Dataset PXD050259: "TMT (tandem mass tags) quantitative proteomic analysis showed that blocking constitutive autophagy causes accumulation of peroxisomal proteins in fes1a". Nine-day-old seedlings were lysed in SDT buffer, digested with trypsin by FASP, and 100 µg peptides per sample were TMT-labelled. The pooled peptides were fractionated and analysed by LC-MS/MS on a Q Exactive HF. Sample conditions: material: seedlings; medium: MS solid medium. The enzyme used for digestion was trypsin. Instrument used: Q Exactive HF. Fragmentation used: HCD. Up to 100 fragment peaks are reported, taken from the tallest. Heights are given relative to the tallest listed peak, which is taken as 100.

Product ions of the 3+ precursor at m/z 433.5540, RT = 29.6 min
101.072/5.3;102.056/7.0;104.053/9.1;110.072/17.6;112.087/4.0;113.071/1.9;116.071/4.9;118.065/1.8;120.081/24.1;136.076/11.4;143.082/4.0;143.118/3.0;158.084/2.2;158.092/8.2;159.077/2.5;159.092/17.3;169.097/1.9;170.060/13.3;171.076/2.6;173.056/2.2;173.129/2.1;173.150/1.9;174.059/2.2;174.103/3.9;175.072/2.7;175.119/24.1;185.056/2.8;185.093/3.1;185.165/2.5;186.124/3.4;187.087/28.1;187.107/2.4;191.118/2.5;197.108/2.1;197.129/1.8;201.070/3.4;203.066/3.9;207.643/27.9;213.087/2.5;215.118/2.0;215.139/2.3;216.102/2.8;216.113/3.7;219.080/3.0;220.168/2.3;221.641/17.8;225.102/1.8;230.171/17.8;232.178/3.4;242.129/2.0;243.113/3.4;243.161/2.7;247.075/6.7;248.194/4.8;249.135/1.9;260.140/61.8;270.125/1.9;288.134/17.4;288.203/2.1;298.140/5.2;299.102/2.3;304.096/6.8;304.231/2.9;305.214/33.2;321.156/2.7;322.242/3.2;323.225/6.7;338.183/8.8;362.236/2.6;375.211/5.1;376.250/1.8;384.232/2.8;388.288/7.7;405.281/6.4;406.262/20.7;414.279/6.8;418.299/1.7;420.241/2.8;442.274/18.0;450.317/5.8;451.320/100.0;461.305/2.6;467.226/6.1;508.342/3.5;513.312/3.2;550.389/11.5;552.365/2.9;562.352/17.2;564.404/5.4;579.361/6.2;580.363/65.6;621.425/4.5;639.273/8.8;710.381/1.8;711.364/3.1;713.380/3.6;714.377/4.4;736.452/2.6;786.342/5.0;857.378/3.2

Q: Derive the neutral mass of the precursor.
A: From (m/z − 1.00728) × 3 we get 1297.640 Da.

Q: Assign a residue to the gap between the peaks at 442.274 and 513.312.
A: A gap of 71.038 fits alanine (A), residue mass 71.037.

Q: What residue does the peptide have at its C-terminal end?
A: That is arginine (R).

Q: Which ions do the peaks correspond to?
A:
- 175.12: y1
- 338.18: y2
- 467.23: y3
- 639.27: y5
- 786.34: y6
- 857.38: y7
- 442.27: b1
- 221.64: b1²⁺
- 513.31: b2
- 158.09: y1-NH3
- 321.16: y2-NH3
- 414.28: a1
- 110.07: imm. H
- 112.09: imm. R-NH3
- 120.08: imm. F
- 136.08: imm. Y
- 305.21: intact tag

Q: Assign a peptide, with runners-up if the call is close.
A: [+304.2071]-HAFGDQ[+0.9840]YR
P(correct): 99%